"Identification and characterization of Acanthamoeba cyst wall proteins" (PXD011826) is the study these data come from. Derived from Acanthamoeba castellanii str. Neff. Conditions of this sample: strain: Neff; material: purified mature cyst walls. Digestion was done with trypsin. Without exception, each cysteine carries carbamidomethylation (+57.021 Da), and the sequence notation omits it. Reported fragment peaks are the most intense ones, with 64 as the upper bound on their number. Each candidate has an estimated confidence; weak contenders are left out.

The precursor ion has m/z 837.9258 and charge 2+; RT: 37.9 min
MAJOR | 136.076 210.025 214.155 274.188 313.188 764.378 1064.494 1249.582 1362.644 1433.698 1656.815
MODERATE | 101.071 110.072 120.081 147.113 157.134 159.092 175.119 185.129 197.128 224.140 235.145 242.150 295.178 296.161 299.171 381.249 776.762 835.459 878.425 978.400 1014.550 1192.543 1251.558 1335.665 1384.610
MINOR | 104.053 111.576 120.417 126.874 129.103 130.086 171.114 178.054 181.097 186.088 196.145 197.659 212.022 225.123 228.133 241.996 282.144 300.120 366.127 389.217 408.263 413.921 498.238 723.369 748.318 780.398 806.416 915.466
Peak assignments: 175.119 y1 | 274.188 y2 | 389.217 y3 | 764.378 y6 | 878.425 y7 | 1064.494 y8 | 1192.543 y9 | 1249.582 y10 | 1362.644 y11 | 1433.698 y12 | 242.150 b2 | 313.188 b3 | 224.140 b2-H2O | 225.123 b2-NH3 | 295.178 b3-H2O | 296.161 b3-NH3 | 408.263 b4-H2O | 780.398 b7-NH3 | 101.071 a1 | 214.155 a2 | 157.134 int LA-CO | 171.114 int LG | 185.129 int LA | 186.088 int GQ | 299.171 int LGQ | 104.053 Imm-M | 120.081 Imm-F | 159.092 Imm-W
Interpretation: QLALGQWNPFMDVR
Confidence: 0.99
Mods: none; Elemental formula: C76H115N21O20S; Matched intensity: 65%; Source protein: Hsp20/alpha crystallin superfamily protein (ACA1_390590, L8GQ10); Position in protein: 66-79; Species: Acanthamoeba castellanii; Measured neutral mass: 1673.837 Da; Peptide ends: one end was not made by the enzyme; Order taken from the database: Q1-L2, P9-M11